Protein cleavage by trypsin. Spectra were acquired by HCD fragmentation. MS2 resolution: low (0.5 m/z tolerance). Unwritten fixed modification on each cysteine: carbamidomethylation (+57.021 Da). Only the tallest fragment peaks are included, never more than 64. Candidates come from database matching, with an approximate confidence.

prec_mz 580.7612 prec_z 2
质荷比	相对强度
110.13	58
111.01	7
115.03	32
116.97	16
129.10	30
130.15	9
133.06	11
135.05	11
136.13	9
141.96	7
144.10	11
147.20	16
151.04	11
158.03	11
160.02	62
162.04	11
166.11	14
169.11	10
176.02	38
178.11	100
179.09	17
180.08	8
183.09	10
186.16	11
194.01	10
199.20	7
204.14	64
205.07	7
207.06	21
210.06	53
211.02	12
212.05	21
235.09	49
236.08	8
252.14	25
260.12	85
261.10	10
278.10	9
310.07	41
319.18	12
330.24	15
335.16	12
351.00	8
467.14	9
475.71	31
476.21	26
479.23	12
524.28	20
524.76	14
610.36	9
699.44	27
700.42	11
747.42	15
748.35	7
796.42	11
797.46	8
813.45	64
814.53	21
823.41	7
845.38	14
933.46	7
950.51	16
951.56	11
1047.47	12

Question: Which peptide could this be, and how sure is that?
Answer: IPHNGYCDGK, almost certain, 99%

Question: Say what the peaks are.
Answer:
110.13: imm H
147.20: y1
186.16: y2-H2O
204.14: y2
319.18: y3
330.24: b3-H2O
475.71: y8++
479.23: y4
524.28: y9++
699.44: y6
700.42: y6 iso1
796.42: y7-NH3
813.45: y7
814.53: y7 iso1
933.46: y8-NH3
950.51: y8
951.56: y8 iso1
1047.47: y9

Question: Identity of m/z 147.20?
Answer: For m/z 147.20, the assignment is y1: the last residue (K), charge 1+.

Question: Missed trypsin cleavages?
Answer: No, none.

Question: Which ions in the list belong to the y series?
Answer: y1, y2, y3, y4, y6, y7, y8 and y9.